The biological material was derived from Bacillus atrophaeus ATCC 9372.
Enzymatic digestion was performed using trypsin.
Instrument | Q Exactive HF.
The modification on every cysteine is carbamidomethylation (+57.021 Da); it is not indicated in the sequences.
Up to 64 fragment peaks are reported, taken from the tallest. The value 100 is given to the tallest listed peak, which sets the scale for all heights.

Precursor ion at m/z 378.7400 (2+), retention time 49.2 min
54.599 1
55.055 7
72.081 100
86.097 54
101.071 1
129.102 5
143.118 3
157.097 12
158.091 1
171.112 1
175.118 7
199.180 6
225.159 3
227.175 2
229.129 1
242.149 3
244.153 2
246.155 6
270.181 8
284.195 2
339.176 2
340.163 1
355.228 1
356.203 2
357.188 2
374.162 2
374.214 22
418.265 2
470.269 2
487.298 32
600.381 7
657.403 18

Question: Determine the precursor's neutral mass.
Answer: Mass (neutral) 755.465 Da, computed as (m/z − 1.00728) × 2.

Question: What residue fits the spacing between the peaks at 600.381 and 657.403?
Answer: The difference is 57.022, which corresponds to glycine (G), residue mass 57.021.

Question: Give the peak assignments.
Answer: {"175.12": "y1", "246.16": "y2", "374.21": "y3", "487.30": "y4", "244.15": "y4^2", "600.38": "y5", "657.40": "y6", "157.10": "b2", "270.18": "b3", "158.09": "y1-NH3", "229.13": "y2-NH3", "356.20": "y3-H2O", "357.19": "y3-NH3", "470.27": "y4-NH3", "129.10": "a2", "143.12": "internal GL-CO", "171.11": "internal GL", "199.18": "internal LL-CO", "227.18": "internal LL", "242.15": "internal LQ", "284.20": "internal GLL", "72.08": "imm. V", "86.10": "imm. L/I", "101.07": "imm. Q"}

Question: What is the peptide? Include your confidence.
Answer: VGLLQAR, probability 99%

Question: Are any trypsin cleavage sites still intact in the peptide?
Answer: None.

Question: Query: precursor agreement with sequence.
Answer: The computed m/z is 378.7400; the error is therefore +0.1 ppm.

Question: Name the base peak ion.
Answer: mz=72.081; ion=imm. V; description=the immonium ion of valine

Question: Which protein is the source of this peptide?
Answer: 6-phospho-beta-glucosidase (BATR1942_17235, A0ABM5M2X5), residues 90 to 96.